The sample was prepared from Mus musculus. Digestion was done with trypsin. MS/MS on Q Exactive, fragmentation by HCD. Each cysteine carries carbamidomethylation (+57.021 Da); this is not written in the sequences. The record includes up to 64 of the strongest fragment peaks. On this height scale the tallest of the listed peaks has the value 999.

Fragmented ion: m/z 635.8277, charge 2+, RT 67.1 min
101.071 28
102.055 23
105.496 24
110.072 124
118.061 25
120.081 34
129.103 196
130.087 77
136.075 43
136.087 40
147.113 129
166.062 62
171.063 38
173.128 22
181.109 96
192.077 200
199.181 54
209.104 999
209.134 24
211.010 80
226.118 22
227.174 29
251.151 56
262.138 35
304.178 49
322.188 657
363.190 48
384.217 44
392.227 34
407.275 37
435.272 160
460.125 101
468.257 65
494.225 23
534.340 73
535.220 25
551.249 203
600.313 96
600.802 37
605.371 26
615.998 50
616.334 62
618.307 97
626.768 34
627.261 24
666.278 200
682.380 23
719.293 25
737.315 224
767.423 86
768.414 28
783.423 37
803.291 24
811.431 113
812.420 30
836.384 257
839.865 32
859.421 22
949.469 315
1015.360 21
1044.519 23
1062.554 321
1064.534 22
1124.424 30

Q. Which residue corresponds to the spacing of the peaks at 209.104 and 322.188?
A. For a gap of 113.084, the match is leucine or isoleucine (L/I), with residue mass 113.084.

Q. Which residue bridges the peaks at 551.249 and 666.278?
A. Taking the difference yields 115.029, in agreement with asparagine (N) with deamidation, residue mass 115.027.

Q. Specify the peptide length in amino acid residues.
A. It has 12 residues.

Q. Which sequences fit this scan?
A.
1) AHLIVAN(deam)GMTDK	confident

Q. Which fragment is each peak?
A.
H immonium: 110.072
y1-H2O: 129.103
y1-NH3: 130.087
y1: 147.113
a2: 181.109
int(LI-CO): 199.181
b2: 209.104
int(LI): 227.174
int(HL): 251.151
y2: 262.138
b3-H2O: 304.178
b3: 322.188
y3: 363.190
a4: 407.275
b4: 435.272
y4: 494.225
b5: 534.340
y5: 551.249
y11(2+): 600.313
y6: 666.278
y7: 737.315
y8: 836.384
y9: 949.469
y10: 1062.554

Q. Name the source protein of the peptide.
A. Very long chain fatty acid elongase 2 (Elovl2, Q9JLJ4), residues 278 to 289.

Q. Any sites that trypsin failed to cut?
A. No missed cleavages.

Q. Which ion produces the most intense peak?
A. The peak at m/z 209.104 is the ion b2, which here means the first 2 residues (AH), charge 1+.